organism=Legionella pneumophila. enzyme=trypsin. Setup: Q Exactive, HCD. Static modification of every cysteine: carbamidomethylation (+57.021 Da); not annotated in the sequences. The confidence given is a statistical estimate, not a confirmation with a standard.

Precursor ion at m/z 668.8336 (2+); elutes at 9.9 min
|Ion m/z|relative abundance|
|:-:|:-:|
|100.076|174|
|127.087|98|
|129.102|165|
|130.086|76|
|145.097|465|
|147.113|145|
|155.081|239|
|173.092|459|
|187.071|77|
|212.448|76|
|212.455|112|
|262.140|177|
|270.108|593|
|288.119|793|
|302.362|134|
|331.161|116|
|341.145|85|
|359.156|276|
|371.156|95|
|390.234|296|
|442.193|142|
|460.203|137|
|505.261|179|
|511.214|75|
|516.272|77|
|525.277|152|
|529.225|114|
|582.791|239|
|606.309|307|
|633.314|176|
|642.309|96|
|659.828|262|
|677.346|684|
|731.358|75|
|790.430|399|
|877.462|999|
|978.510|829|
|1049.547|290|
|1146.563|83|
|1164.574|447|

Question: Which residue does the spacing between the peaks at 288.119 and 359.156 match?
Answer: Subtraction gives 71.037, which matches the residue mass of alanine (A) (71.037).

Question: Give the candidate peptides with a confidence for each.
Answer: ATDATSLATDKDK
Confidence: 99%
Close rivals: none

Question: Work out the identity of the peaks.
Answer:
ion	m/z
y1-H2O+	129.102
y1-NH3+	130.086
a2+	145.097
y1+	147.113
b2-H2O+	155.081
b2+	173.092
internal DA	187.071
y2+	262.140
b3-H2O+	270.108
b3+	288.119
a4+	331.161
b4-H2O+	341.145
b4+	359.156
y3+	390.234
b5-H2O+	442.193
b5+	460.203
y4+	505.261
y10-H2O++	516.272
y10++	525.277
b6-H2O+	529.225
y11++	582.791
y5+	606.309
y12++	633.314
b7-H2O+	642.309
precursor-H2O++	659.828
y6+	677.346
b8+	731.358
y7+	790.430
y8+	877.462
y9+	978.510
y10+	1049.547
y11-H2O+	1146.563
y11+	1164.574

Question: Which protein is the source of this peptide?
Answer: Outer membrane protein MIP (mip, Q70YI1), residues 21 to 33; number of other genes with the same peptide: 3.

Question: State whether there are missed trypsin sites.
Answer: 1 missed, following K11.

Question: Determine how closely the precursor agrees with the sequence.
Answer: theoretical_mz=668.8332; error=+0.6 ppm.